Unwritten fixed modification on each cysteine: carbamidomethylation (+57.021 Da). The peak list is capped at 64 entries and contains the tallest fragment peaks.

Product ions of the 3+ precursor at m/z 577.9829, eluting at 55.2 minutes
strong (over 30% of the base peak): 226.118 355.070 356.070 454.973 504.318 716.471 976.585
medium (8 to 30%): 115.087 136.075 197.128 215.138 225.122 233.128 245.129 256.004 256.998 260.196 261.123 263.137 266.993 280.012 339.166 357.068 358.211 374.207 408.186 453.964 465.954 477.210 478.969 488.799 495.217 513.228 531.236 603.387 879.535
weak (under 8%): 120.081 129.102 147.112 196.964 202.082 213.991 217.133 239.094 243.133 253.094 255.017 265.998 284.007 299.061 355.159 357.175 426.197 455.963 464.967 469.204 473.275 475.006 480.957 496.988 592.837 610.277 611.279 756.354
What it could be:
1. ELNSSPQPYLVPFLK: high
Chemical formula: C82H126N18O23; Theoretical neutral mass: 1730.9243 Da; Intensity explained: 63%; Cleavages seen: 10 of 14; Protein: Transcription initiation factor TFIID subunit 4 (TAF4, O00268)
Fragment annotation: y1 at 147.11; y2 at 260.20; y4 at 504.32; y5 at 603.39; y6 at 716.47; y7 at 879.54; y8 at 976.59; y8++ at 488.80; b2 at 243.13; b3 at 357.18; b5 at 531.24; b7 at 756.35; y1-H2O at 129.10; y10-NH3++ at 592.84; b2-H2O at 225.12; b3-H2O at 339.17; b4-H2O at 426.20; b5-H2O at 513.23; b6-H2O at 610.28; a2 at 215.14; VP internal at 197.13; NS internal at 202.08; PF-CO internal at 217.13; PQ internal at 226.12; PY-CO internal at 233.13; PF internal at 245.13; PY internal at 261.12; PFL internal at 358.21; PYL internal at 374.21; PYLV internal at 473.28; F immonium at 120.08; Y immonium at 136.08

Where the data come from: The sample under study is from Homo sapiens. Proteins were subjected to digestion with trypsin. Fragmentation = HCD.